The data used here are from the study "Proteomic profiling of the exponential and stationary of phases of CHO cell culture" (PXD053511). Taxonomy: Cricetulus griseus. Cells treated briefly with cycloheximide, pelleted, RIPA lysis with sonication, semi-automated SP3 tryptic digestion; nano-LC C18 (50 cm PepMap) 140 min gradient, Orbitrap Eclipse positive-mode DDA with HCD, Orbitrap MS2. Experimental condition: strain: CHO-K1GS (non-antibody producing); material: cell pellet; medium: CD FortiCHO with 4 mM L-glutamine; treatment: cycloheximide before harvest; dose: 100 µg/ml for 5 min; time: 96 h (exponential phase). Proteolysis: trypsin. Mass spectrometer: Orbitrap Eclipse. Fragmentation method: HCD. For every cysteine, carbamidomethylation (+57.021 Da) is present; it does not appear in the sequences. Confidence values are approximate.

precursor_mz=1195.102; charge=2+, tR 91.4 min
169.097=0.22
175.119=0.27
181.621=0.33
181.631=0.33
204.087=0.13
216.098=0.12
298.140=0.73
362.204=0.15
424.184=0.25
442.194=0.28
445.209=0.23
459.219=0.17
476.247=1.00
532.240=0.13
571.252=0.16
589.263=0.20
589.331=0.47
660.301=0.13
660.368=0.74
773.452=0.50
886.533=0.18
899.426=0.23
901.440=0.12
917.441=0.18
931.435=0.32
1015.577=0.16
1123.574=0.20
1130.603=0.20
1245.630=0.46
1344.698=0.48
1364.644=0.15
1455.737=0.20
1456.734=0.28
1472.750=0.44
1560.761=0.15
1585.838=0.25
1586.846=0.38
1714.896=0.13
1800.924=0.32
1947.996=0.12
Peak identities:
362.20,y3
476.25,y4
589.33,y5
660.37,y6
773.45,y7
886.53,y8
1015.58,y9
1130.60,y10
1245.63,y11
1344.70,y12
1472.75,y13
1585.84,y14
1800.92,y16
1948.00,y17
442.19,b5
589.26,b6
917.44,b9
459.22,y4-NH3
1455.74,y13-NH3
424.18,b5-H2O
571.25,b6-H2O
899.43,b9-H2O
169.10,internal-PA
216.10,internal-SQ
298.14,internal-PAE
445.21,internal-PAEF
532.24,internal-PAEFS
660.30,internal-PAEFSQ
1456.73,y13-NH3 13C
1586.85,y14 13C
Plausible peptides:
1. GSPAEFSQLQVDDEILAINNTK - near certain, 99%
Mods: none
Formula: C103H165N27O38
Calculated mass: 2388.1809 Da
Backbone bonds with an ion: 14 of 21
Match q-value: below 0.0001